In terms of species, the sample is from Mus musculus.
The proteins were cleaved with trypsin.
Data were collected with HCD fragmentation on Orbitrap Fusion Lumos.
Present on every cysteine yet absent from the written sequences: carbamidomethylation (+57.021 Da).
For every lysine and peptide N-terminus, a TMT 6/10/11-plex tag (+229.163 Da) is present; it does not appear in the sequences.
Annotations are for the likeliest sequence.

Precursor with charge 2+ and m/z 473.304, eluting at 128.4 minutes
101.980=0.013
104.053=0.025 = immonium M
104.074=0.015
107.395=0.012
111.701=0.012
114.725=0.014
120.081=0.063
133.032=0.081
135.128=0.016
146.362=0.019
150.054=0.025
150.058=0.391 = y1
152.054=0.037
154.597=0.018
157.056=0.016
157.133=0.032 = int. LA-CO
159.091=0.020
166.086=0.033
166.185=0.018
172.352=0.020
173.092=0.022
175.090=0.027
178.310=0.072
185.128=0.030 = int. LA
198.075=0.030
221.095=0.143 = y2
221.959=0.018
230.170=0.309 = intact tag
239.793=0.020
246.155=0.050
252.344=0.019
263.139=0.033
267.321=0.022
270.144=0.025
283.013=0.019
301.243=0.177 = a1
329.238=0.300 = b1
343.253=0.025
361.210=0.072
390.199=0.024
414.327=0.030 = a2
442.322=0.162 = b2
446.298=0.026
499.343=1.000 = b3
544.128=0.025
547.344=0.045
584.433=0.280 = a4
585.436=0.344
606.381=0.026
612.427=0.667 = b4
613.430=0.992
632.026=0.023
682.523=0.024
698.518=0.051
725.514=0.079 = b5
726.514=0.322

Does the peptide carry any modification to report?
No, none to report.

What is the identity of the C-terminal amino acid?
The residue is methionine (M).

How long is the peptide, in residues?
7 amino acid residues.

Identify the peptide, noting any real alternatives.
{"VLGILAM": 0.98}

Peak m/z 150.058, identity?
m/z 150.058 is due to y1, that is, the last residue (M), charge 1+.

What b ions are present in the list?
b1, b2, b3, b4 and b5.

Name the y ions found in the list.
y1 and y2.